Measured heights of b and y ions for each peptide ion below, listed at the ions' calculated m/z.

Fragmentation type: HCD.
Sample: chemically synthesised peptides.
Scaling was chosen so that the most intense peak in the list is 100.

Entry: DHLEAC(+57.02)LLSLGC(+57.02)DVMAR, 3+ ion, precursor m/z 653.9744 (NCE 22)
1121.5442 = 4 <y_10>
1039.4877 = 23 <b_9>
1008.4601 = 46 <y_9>
952.4557 = 16 <b_8>
921.4281 = 18 <y_8>
839.3716 = 33 <b_7>
808.3440 = 100 <y_7>
751.3226 = 27 <y_6>
726.2875 = 17 <b_6>
605.3002 = 9 <b_11++>
591.2919 = 13 <y_5>
520.2475 = 27 <b_9++>
504.7337 = 14 <y_9++>
476.7315 = 20 <b_8++>
476.2650 = 4 <y_4>
461.2177 = 16 <y_8++>
420.1895 = 15 <b_7++>
404.6757 = 4 <y_7++>
377.1966 = 5 <y_3>
246.1561 = 3 <y_2>
175.1190 = 3 <y_1>

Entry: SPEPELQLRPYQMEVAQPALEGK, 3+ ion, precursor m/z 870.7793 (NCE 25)
1213.6228 = 10 <y_21++>
1204.1018 = 9 <b_21++>
1149.1016 = 10 <y_20++>
1139.5804 = 5 <b_20++>
1083.0385 = 10 <b_19++>
1041.5575 = 10 <y_10>
998.9935 = 31 <b_17++>
979.5118 = 9 <y_17++>
934.9642 = 14 <b_16++>
912.5149 = 21 <y_9>
899.4456 = 27 <b_15++>
813.4465 = 52 <y_8>
785.3901 = 8 <b_13++>
742.4094 = 20 <y_7>
614.3508 = 100 <y_6>
446.2609 = 22 <y_4>
333.1768 = 36 <y_3>
204.1343 = 54 <y_2>
147.1128 = 11 <y_1>

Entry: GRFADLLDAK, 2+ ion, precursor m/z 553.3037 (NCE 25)
959.4945 = 12 <b_9>
892.4775 = 3 <y_8>
888.4574 = 51 <b_8>
773.4304 = 6 <b_7>
674.3719 = 1 <y_6>
660.3464 = 4 <b_6>
559.3450 = 17 <y_5>
547.2623 = 22 <b_5>
480.2509 = 1 <b_9++>
446.7424 = 1 <y_8++>
446.2609 = 1 <y_4>
444.7323 = 6 <b_8++>
432.2354 = 1 <b_4>
387.2189 = 2 <b_7++>
361.1983 = 1 <b_3>
333.1768 = 11 <y_3>
330.6768 = 1 <b_6++>
218.1499 = 100 <y_2>
214.1299 = 3 <b_2>
147.1128 = 20 <y_1>

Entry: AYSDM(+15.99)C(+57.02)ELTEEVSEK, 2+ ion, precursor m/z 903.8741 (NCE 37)
1223.5460 = 14 <y_10>
1063.5154 = 17 <y_9>
934.4728 = 36 <y_8>
821.3887 = 47 <y_7>
720.3410 = 23 <y_6>
591.2985 = 29 <y_5>
462.2558 = 43 <y_4>
437.1667 = 6 <b_4>
363.1874 = 100 <y_3>
322.1397 = 5 <b_3>
276.1554 = 15 <y_2>
235.1077 = 36 <b_2>
147.1128 = 36 <y_1>

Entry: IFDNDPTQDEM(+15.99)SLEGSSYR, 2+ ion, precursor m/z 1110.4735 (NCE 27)
1959.7872 = 4 <y_17>
1844.7603 = 2 <y_16>
1730.7174 = 10 <y_15>
1651.6792 = 5 <b_14>
1615.6904 = 93 <y_14>
1522.6366 = 4 <b_13>
1518.6377 = 12 <y_13>
1417.5900 = 23 <y_12>
1409.5526 = 3 <b_12>
1322.5205 = 6 <b_11>
1289.5314 = 55 <y_11>
1175.4851 = 22 <b_10>
1174.5045 = 30 <y_10>
1053.9315 = 11 <y_18++>
1046.4425 = 22 <b_9>
1045.4619 = 28 <y_9>
980.3973 = 10 <y_17++>
931.4156 = 13 <b_8>
922.8838 = 8 <y_16++>
898.4265 = 43 <y_8>
865.8623 = 11 <y_15++>
811.3945 = 20 <y_7>
808.3489 = 99 <y_14++>
803.3570 = 9 <b_7>
709.2986 = 4 <y_12++>
702.3093 = 2 <b_6>
698.3104 = 70 <y_6>
605.2566 = 94 <b_5>
569.2678 = 100 <y_5>
512.2463 = 17 <y_4>
490.2296 = 13 <b_4>
425.2143 = 32 <y_3>
376.1867 = 18 <b_3>
338.1823 = 14 <y_2>
261.1598 = 29 <b_2>
175.1190 = 18 <y_1>

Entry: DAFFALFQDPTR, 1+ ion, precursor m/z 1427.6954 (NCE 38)
1312.6685 = 5 <y_11>
1241.6313 = 1 <y_10>
1094.5629 = 1 <y_9>
947.4945 = 1 <y_8>
876.4574 = 1 <y_7>
812.3978 = 1 <b_7>
763.3734 = 1 <y_6>
665.3293 = 2 <b_6>
616.3049 = 1 <y_5>
552.2453 = 13 <b_5>
488.2463 = 2 <y_4>
481.2082 = 11 <b_4>
373.2194 = 100 <y_3>
334.1397 = 32 <b_3>
276.1666 = 3 <y_2>
187.0713 = 4 <b_2>
175.1190 = 30 <y_1>

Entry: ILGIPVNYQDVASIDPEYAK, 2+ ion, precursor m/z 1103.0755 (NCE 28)
1808.8701 = 33 <y_16>
1711.8174 = 2 <y_15>
1612.7489 = 10 <y_14>
1598.8424 = 2 <b_15>
1498.7061 = 9 <y_13>
1335.6427 = 11 <y_12>
1212.6624 = 2 <b_11>
1207.5841 = 12 <y_11>
1113.5939 = 2 <b_10>
1092.5571 = 10 <y_10>
1046.5334 = 1 <y_19++>
998.5670 = 1 <b_9>
993.4888 = 22 <y_9>
961.4807 = 3 <y_17++>
922.4517 = 18 <y_8>
904.9387 = 75 <y_16++>
835.4196 = 6 <y_7>
722.3356 = 23 <y_6>
707.4450 = 2 <b_7>
607.3086 = 61 <y_5>
593.4021 = 3 <b_6>
510.2558 = 1 <y_4>
494.3337 = 2 <b_5>
397.2809 = 17 <b_4>
381.2133 = 7 <y_3>
284.1969 = 100 <b_3>
227.1754 = 27 <b_2>
218.1499 = 4 <y_2>
147.1128 = 3 <y_1>

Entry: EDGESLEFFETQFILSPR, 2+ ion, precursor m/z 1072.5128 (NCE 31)
1626.8527 = 30 <y_13>
1513.7686 = 89 <y_12>
1384.7260 = 100 <y_11>
1237.6576 = 82 <y_10>
1090.5891 = 65 <y_9>
961.5466 = 44 <y_8>
860.4988 = 22 <y_7>
732.4403 = 24 <y_6>
472.2878 = 43 <y_4>
359.2037 = 72 <y_3>
272.1717 = 46 <y_2>

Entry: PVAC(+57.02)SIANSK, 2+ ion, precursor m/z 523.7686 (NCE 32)
949.4772 = 23 <y_9>
900.4244 = 1 <b_9>
850.4088 = 100 <y_8>
813.3923 = 1 <b_8>
779.3716 = 23 <y_7>
699.3494 = 3 <b_7>
628.3123 = 2 <b_6>
619.3409 = 17 <y_6>
532.3090 = 6 <y_5>
475.2422 = 2 <y_9++>
428.1962 = 5 <b_4>
425.7080 = 1 <y_8++>
419.2249 = 21 <y_4>
390.1895 = 2 <y_7++>
348.1878 = 13 <y_3>
268.1656 = 17 <b_3>
234.1448 = 9 <y_2>
197.1284 = 47 <b_2>
147.1128 = 6 <y_1>

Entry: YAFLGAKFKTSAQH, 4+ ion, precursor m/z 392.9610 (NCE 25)
818.4155 = 5 <y_7>
671.3471 = 3 <y_6>
667.8644 = 7 <y_12++>
594.3302 = 92 <y_11++>
543.2521 = 9 <y_5>
537.7881 = 100 <y_10++>
509.2774 = 6 <y_9++>
473.7589 = 7 <y_8++>
469.2578 = 75 <y_13+++>
445.5787 = 61 <y_12+++>
442.2045 = 11 <y_4>
409.7114 = 3 <y_7++>
396.5559 = 21 <y_11+++>
376.5464 = 1 <b_10+++>
358.8612 = 5 <y_10+++>
355.1725 = 4 <y_3>
339.8541 = 1 <y_9+++>
336.1772 = 1 <y_6++>
316.1750 = 1 <y_8+++>
284.1353 = 2 <y_2>
272.1297 = 4 <y_5++>
235.1077 = 14 <b_2>
221.6059 = 1 <y_4++>
156.0768 = 27 <y_1>